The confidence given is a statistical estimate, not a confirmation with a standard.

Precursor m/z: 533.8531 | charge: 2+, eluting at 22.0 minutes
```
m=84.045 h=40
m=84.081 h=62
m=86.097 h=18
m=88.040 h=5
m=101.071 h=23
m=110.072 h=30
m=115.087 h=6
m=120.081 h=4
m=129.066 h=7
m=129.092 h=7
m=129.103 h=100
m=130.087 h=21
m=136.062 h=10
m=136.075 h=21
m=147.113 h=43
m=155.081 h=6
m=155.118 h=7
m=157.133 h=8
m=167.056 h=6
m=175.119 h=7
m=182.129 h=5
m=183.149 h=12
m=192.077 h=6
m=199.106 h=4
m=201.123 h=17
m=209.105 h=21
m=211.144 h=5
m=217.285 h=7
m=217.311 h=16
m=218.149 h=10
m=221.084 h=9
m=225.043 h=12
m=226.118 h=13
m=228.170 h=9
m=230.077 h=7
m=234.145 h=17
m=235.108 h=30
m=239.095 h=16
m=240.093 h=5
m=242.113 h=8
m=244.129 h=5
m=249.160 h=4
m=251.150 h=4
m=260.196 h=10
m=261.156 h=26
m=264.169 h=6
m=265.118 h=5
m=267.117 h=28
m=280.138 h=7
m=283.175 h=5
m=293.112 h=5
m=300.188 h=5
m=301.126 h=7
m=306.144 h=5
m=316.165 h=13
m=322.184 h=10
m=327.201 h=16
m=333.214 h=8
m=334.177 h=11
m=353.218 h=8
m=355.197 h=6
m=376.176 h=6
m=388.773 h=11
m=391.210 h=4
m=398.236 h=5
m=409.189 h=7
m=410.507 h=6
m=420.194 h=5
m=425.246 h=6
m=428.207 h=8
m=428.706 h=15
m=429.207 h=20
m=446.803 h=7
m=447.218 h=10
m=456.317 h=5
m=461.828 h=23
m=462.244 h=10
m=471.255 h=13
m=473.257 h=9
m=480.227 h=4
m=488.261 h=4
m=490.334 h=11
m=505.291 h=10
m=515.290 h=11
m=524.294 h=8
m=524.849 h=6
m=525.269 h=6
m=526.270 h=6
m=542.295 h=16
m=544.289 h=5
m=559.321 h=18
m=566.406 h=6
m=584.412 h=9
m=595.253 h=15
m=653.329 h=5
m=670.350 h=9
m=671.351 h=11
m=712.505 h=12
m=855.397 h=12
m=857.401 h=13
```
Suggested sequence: SGPIKKPVLK
Confidence: 90%
Modified residues: none
Formula: C50H91N13O12
Calculated monoisotopic mass: 1065.6910 Da
Error: +0.6 ppm
Share of listed intensity explained: 29%
Cleavages seen: 8 of 9
Peak annotations: [(84.081, "imm. K-17"), (86.097, "imm. L/I"), (129.103, "y1-18"), (130.087, "y1-17"), (147.113, "y1"), (242.113, "b3"), (260.196, "y2"), (327.201, "a4"), (355.197, "b4"), (456.317, "y4"), (461.828, "y8(2+)"), (490.334, "y9(2+)"), (524.849, "p-18(2+)"), (584.412, "y5"), (712.505, "y6")]

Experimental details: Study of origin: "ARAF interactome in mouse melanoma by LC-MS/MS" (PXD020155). The specimen is from Mus musculus. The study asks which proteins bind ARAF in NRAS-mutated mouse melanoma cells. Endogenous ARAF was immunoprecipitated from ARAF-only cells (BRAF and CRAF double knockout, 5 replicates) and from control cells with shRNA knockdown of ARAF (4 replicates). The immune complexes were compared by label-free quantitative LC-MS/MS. Conditions of this sample: strain: NRAS-mutated mouse melanoma cells; material: cultured melanoma cells; medium: HAM F-12 with 10% fetal bovine serum; extract: anti-ARAF immunoprecipitation, on-bead tryptic digest. The digest was prepared with trypsin. Spectra were recorded on Q Exactive HF-X using HCD fragmentation.